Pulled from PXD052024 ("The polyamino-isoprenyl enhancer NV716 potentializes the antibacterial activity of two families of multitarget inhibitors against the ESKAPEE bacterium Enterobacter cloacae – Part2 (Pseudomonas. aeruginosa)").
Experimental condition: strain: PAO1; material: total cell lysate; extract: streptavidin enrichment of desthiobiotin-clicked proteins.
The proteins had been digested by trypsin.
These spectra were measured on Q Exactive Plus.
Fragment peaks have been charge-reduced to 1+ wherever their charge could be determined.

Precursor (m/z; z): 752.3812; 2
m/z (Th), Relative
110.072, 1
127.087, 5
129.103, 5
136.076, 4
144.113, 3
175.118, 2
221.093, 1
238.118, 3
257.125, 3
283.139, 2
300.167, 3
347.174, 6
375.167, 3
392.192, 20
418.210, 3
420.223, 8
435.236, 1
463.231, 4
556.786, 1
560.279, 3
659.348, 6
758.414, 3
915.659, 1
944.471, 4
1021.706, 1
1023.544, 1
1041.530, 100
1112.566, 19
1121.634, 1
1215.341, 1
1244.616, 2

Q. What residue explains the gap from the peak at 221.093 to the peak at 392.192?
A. The spacing of 171.099 matches lysine (K) with carbamylation, whose residue mass is 171.101.

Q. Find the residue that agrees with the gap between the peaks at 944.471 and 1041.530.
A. Here the gap is 97.059, a match for proline (P) with its residue mass of 97.053.

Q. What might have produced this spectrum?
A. YGK(+43.01)APGEVNEQLR
Confidence: probable, 90%

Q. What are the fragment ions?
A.
136.076,Imm-Y
175.118,y1
221.093,b2
300.167,int(GK(+43.01)A)
375.167,b3-NH3
392.192,b3
435.236,a4
463.231,b4
556.786,y10++
560.279,b5
659.348,y5
758.414,y6
944.471,y8
1041.530,y9
1112.566,y10